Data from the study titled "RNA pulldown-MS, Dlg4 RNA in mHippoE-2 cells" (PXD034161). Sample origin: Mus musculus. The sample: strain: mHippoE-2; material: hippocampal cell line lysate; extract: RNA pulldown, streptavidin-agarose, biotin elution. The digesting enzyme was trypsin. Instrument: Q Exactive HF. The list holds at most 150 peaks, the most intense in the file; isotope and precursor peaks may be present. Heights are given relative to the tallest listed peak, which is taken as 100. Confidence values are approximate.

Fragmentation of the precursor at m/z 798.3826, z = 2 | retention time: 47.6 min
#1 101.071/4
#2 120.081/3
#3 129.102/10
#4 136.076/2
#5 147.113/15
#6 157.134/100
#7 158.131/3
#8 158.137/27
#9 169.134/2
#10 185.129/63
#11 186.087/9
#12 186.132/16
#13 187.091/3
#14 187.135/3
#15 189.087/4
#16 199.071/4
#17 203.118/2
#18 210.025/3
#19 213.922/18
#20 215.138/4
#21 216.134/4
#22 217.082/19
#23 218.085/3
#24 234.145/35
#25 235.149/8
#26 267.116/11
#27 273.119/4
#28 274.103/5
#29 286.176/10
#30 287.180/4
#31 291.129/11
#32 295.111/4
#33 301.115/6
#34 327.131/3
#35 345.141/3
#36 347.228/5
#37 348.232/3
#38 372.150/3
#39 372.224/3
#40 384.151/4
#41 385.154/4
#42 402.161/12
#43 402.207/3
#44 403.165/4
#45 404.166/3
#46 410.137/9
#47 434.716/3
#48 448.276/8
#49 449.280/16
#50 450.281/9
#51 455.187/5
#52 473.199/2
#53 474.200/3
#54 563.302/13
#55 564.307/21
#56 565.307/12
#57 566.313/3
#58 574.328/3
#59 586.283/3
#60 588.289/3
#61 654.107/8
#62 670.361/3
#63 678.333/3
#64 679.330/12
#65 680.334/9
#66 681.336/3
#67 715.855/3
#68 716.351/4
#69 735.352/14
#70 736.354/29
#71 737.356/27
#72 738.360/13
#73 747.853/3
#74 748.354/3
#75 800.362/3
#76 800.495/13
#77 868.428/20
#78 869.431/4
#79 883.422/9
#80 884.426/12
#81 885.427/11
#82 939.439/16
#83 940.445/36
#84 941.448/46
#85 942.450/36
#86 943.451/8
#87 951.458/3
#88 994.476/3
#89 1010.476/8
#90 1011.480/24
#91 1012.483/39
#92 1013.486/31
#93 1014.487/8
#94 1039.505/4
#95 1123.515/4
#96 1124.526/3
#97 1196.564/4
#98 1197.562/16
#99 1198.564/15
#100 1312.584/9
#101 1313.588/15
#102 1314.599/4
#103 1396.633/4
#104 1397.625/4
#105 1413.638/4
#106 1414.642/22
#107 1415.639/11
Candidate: AITDGQAGFGN[Deamidated]DTLSK
Match probability: 0.99
Modified residues: deamidation on N11 | Chemical formula: C67H106N18O27 | Theoretical neutral mass: 1594.7475 Da | Precursor error: +2.0 ppm | Share of listed intensity explained: 34% | Bonds covered: 11 of 15 | Observed mass: 1594.751 Da | Order not shown by the fragments: A1-I2, D4-Q6, G8-F9
Annotation:
157.134  a2
185.129  b2
234.145  y2
158.137  a2 13C
186.132  b2 13C
939.439  y9
147.113  y1
735.352  y7
563.302  y5
402.161  int(TDGQ)
129.102  y1-H2O
286.176  b3
448.276  y4
235.149  y2 13C
1010.476  y10
301.115  int(DGQ)
347.228  y3
274.103  int(TDG)
403.165  int(TDGQ) 13C
287.180  b3 13C
216.134  y2-H2O
101.071  imm. Q
187.135  b2 13C2
678.333  y6
372.150  int(DGQA)
120.081  imm. F
586.283  b6